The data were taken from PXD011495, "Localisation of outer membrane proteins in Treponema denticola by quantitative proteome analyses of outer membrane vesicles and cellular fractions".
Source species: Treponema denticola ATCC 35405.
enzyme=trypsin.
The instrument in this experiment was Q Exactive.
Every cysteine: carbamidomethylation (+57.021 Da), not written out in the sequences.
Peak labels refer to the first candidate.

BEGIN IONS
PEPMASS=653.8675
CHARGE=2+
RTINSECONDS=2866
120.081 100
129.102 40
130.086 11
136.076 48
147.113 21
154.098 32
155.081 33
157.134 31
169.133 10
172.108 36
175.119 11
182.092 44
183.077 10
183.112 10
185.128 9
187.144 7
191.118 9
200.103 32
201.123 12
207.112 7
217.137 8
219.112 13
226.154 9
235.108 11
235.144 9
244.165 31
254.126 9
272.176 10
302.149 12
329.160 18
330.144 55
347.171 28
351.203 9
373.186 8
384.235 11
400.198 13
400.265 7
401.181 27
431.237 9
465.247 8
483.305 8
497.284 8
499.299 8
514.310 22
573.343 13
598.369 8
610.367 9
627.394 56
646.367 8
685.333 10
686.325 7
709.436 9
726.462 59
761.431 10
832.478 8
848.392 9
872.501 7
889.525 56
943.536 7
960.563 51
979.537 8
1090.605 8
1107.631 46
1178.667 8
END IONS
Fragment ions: 120.081 Imm-F, 129.102 y_1-H2O, 130.086 y_1-NH3, 136.076 Imm-Y, 147.113 y_1, 172.108 a_2, 182.092 b_2-H2O, 183.077 b_2-NH3, 191.118 internal AF-CO, 200.103 b_2, 207.112 internal AY-CO, 219.112 internal AF, 226.154 y_2-H2O, 235.108 internal AY, 244.165 y_2, 329.160 b_3-H2O, 330.144 b_3-NH3, 347.171 b_3, 384.235 internal LNR, 400.198 b_4-H2O, 400.265 y_3, 401.181 b_4-NH3, 483.305 internal VLNR, 497.284 y_4-NH3, 514.310 y_4, 610.367 y_5-NH3, 627.394 y_5, 709.436 y_6-NH3, 726.462 y_6, 872.501 y_7-NH3, 889.525 y_7, 943.536 y_8-NH3, 960.563 y_8, 1090.605 y_9-NH3, 1107.631 y_9, 1178.667 y_10
Interpretation: QAFAYVLNRPK
Estimated confidence: 0.99
Not ruled out: none in contention
Theoretical neutral mass: 1305.7194 Da | Precursor error: +0.8 ppm | Share of listed intensity explained: 74% | Bond coverage: 10 of 10 | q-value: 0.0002 | Protein: Peptide ABC transporter, peptide-binding protein OppA (oppA, Q73NT1) | Protein positions: 306-316 | Protein's organism: Treponema denticola | Residues whose order the peaks leave open: none